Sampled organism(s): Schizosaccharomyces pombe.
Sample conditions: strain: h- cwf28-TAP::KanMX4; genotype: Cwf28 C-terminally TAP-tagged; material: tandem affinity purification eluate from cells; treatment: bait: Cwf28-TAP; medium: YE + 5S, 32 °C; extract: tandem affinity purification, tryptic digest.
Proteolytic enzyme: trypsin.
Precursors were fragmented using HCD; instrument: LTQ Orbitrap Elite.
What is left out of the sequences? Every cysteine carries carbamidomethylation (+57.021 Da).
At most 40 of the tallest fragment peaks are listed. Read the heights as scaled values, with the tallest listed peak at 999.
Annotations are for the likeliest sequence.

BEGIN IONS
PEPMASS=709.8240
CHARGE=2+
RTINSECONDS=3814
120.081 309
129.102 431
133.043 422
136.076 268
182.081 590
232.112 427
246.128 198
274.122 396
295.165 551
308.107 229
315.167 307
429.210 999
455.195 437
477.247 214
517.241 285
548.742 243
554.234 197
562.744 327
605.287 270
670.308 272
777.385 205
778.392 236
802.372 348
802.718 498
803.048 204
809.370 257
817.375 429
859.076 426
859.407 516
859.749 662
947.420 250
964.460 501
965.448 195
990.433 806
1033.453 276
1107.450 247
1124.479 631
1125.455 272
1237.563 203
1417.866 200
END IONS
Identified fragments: 182.081 y1+, 295.165 y2+, 455.195 y3+, 990.433 y8+, 315.167 b3+, 429.210 b4+, 670.308 b7+, 817.375 b8+, 964.460 b9+, 1124.479 b10+, 562.744 b10++, 1237.563 b11+, 947.420 b9-NH3+, 1107.450 b10-NH3+, 554.234 b10-NH3++, 246.128 internal CL-CO, 274.122 internal CL, 308.107 internal FC, 120.081 F immonium, 133.043 C(cam) immonium, 136.076 Y immonium
Peptide: ADKNPGSFFCLY
Posterior probability: 99%
Modifications: only the fixed ones; Molecular formula: C65H91N15O19S; Precursor error: -0.1 ppm; Backbone bonds with an ion: 7 of 11; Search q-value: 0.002; Protein: Pre-mRNA-splicing factor cwf2 (cwf2, P87126); Species: Schizosaccharomyces pombe; Specificity: one end was not made by the enzyme